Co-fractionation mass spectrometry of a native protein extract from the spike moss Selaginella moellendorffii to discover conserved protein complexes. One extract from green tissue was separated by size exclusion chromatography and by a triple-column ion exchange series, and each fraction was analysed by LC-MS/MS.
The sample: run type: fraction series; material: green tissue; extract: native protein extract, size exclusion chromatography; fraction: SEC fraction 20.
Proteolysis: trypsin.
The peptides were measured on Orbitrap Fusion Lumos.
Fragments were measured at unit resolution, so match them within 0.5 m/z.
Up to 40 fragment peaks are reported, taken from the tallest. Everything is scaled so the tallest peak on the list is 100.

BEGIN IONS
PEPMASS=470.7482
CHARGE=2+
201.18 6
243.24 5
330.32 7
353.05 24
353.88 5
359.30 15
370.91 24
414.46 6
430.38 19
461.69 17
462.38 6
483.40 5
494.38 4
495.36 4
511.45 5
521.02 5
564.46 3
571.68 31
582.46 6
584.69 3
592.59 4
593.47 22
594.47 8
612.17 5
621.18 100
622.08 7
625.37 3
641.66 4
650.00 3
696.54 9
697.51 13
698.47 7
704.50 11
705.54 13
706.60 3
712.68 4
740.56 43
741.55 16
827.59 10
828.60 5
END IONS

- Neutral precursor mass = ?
  The neutral mass is 939.482 Da, from (m/z − 1.00728) × 2.

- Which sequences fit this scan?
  {"ISFYAPSR": "very high, 99%"}

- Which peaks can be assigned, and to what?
  201.18 → b2
330.32 → b3-H2O
359.30 → y3
370.91 → y6²⁺
414.46 → y7²⁺
430.38 → y4
461.69 → precursor-H2O²⁺
483.40 → a4
511.45 → b4
564.46 → b5-H2O
582.46 → b5
593.47 → y5
594.47 → y5 iso1
740.56 → y6
741.55 → y6 iso1
827.59 → y7
828.60 → y7 iso1

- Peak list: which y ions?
  y3, y4, y5, y6 and y7.

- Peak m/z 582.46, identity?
  The m/z 582.46 peak is b5, meaning the first 5 residues (ISFYA), charge 1+.

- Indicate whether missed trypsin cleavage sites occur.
  Missed cleavages: none.